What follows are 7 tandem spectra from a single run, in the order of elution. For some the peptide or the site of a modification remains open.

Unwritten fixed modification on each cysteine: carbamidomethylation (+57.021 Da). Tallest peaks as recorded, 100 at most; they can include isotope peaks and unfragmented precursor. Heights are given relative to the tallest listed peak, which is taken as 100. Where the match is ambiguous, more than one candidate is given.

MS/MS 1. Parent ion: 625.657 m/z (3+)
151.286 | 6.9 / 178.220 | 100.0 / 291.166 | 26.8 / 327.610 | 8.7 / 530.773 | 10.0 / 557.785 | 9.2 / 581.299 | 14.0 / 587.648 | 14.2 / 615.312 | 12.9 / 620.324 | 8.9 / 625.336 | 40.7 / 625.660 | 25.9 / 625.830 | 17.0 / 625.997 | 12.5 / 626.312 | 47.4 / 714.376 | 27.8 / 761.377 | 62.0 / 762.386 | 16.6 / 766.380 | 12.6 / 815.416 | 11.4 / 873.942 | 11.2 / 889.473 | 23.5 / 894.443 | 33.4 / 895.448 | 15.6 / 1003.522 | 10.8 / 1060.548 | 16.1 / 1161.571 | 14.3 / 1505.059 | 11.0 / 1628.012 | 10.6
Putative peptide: KTAEAGGVTGK[+114.0429]GQDGIGSK
Probability: 0.90
Mods: a diglycine remnant of ubiquitin on K11 | Backbone bonds with an ion: 7 of 18
Peak labels: 291.166 y3+, 530.773 y10++, 557.785 b11++, 581.299 y11++, 615.312 b7+, 625.660 parent+++, 625.997 parent+++ 13C, 714.376 b8+, 761.377 y8+, 762.386 y8+ 13C, 815.416 b9+, 873.942 y18++, 1003.522 y9+, 1060.548 y10+, 1161.571 y11+

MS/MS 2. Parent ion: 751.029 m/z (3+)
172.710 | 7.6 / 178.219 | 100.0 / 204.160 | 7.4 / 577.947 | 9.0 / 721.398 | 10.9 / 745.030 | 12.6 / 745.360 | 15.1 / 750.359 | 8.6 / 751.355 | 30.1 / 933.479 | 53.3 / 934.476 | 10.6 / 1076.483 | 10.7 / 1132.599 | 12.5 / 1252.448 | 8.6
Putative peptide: QDGESYKNPGK[+114.0429]PDGVNYIR
Probability: 0.40
Lower-ranked matches: QDGESYK[+114.0429]NPGKPDGVNYIR [0.15]; something else [0.45]
Localization is not certain.
Peak labels (top candidate): 721.398 y6+, 745.030 parent-H2O+++, 745.360 parent-H2O+++ 13C, 933.479 y8+, 934.476 y8+ 13C, 1076.483 b10+

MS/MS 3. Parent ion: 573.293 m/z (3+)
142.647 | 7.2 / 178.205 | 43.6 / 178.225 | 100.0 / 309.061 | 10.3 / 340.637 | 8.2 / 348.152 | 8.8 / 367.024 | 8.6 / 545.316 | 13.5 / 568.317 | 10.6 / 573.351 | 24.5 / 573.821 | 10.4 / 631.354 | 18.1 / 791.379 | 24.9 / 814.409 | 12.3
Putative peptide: DSQK[+114.0429]QLLCGAAVGTR
Probability: 0.60
Lower-ranked matches: something else [0.40]
Peak labels: 631.354 y7+, 791.379 y8+, 814.409 b6+

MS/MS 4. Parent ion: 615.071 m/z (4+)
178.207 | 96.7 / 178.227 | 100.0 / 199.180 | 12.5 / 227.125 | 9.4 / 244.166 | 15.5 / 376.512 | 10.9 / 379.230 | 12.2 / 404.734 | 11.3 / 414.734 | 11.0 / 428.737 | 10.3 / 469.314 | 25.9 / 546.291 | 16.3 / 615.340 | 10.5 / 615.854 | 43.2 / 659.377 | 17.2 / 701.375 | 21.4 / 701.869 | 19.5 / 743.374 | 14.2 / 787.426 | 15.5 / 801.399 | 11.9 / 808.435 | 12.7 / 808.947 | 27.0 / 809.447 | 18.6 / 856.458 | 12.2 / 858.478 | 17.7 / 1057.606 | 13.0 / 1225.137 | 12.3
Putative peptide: K[+114.0429]KNEELEQLYQDQEVPKPK
Probability: 0.35
Lower-ranked matches: KK[+114.0429]NEELEQLYQDQEVPKPK [0.25]; something else [0.40]
Localization is not certain.
Peak labels (top candidate): 244.166 y2+, 404.734 y7-NH3++, 428.737 b6++, 469.314 y4+, 743.374 b5+, 801.399 y13++, 856.458 b6+

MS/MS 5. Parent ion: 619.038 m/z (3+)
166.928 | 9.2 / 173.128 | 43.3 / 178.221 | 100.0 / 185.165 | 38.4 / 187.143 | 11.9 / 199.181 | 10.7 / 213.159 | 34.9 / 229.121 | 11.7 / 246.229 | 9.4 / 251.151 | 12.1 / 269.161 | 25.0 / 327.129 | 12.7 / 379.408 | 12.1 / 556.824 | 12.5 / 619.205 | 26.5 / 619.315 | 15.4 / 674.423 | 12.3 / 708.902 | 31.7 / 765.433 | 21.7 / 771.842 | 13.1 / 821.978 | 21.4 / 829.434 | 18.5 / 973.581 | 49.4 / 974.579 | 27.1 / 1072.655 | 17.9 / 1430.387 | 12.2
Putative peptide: LVLLGESAVGK[+114.0429]SSLVLR
Probability: 0.90
Mods: a diglycine remnant of ubiquitin on K11 | Backbone bonds with an ion: 6 of 16
Peak labels: 185.165 a2+, 213.159 b2+, 674.423 y6+, 708.902 y13++, 765.433 y14++, 821.978 y15++, 973.581 y8+, 974.579 y8+ 13C, 1072.655 y9+

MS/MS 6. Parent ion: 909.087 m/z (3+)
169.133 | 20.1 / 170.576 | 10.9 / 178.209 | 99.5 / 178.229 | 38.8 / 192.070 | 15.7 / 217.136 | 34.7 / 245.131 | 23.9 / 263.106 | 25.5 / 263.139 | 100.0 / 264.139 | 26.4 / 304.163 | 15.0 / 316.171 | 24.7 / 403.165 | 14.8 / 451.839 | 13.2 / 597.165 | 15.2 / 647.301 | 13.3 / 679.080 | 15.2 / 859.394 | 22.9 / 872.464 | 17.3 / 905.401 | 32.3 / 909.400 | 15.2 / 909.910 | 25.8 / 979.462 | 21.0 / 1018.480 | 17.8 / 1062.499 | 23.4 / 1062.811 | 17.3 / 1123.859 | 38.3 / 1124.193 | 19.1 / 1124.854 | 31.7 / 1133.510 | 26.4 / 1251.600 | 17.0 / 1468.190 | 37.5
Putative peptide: LMAAMEIFTAQQQEDIK[+114.0429]DEDER
Probability: 0.90
Mods: a diglycine remnant of ubiquitin on K17 | Backbone bonds with an ion: 8 of 21
Peak labels: 217.136 a2+, 245.131 b2+, 304.163 y2+, 316.171 b3+, 403.165 int. AAME, 647.301 b6+, 859.394 y13++, 905.401 y6+, 1018.480 y7+, 1133.510 y8+

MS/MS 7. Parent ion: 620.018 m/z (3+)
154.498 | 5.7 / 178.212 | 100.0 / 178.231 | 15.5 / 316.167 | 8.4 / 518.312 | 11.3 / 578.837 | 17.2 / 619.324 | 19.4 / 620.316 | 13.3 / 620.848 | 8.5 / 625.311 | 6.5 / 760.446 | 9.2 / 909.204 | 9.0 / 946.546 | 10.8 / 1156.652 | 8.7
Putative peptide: MALVLSSPLWK[+114.0429]PVFR
Probability: 0.90
Mods: a diglycine remnant of ubiquitin on K11 | Backbone bonds with an ion: 4 of 14
Peak labels: 316.167 b3+, 518.312 y4+, 578.837 y8++, 760.446 y5+, 1156.652 y8+

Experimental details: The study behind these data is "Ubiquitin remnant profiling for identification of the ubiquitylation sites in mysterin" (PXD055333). Taxon: Homo sapiens. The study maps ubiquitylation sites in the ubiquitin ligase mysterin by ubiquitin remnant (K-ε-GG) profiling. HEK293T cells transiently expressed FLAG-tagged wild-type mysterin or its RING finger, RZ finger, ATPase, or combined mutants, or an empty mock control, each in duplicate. HEK293T lysates trypsin-digested; K-ε-GG ubiquitin remnant peptides enriched (PTMScan kit); EASY-nLC 1200 C18 120-min gradient; Orbitrap Fusion Lumos DDA, HCD 30%. The proteins underwent trypsin digestion. Measured on Orbitrap Fusion Lumos (HCD).